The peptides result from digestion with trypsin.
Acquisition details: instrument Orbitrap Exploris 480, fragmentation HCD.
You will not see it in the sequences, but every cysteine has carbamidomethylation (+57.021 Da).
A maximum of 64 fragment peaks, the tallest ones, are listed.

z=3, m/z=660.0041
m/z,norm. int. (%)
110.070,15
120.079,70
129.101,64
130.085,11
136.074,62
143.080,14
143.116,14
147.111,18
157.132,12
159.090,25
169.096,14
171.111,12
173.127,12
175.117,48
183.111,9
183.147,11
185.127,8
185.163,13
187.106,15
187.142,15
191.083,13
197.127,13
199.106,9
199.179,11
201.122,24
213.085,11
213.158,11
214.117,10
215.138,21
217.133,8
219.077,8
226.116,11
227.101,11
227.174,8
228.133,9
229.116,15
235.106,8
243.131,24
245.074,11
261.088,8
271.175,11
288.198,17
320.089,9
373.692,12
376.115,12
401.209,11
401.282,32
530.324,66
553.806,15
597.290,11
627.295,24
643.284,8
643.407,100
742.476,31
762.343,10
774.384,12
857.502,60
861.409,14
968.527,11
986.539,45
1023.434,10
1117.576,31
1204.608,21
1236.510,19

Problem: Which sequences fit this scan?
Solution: VNKGDM[+15.9949]LSMEDVLEILR [0.99]

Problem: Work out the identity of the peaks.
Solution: 643.407: y5, 530.324: y4, 857.502: y7, 175.117: y1, 986.539: y8, 401.282: y3, 742.476: y6, 1117.576: y9, 201.122: internal-LS, 243.131: internal-LE, 1204.608: y10, 215.138: internal-LE-CO, 1236.510: b11, 288.198: y2, 861.409: b8, 191.083: internal-SM-CO, 185.163: internal-VL-CO, 376.115: internal-MED, 173.127: internal-LS-CO, 774.384: b7, 597.290: b6-CH4SO, 199.179: internal-IL-CO, 968.527: y8-H2O, 213.158: internal-VL, 245.074: internal-ED, 271.175: y2-NH3, 214.117: b2, 320.089: internal-GDM[+15.9949], 183.111: internal-LS-H2O, 227.174: internal-IL, 261.088: internal-ME, 219.077: internal-SM, 643.284: b6-H2O

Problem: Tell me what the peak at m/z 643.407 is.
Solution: m/z 643.407 is assigned as y5, that is, the last 5 residues (LEILR), charge 1+.

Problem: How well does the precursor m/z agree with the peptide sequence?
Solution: The expected m/z is 660.0043, making the error -0.3 ppm.

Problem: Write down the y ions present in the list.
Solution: y1, y2, y3, y4, y5, y6, y7, y8, y9 and y10.

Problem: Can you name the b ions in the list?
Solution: b2, b7, b8 and b11.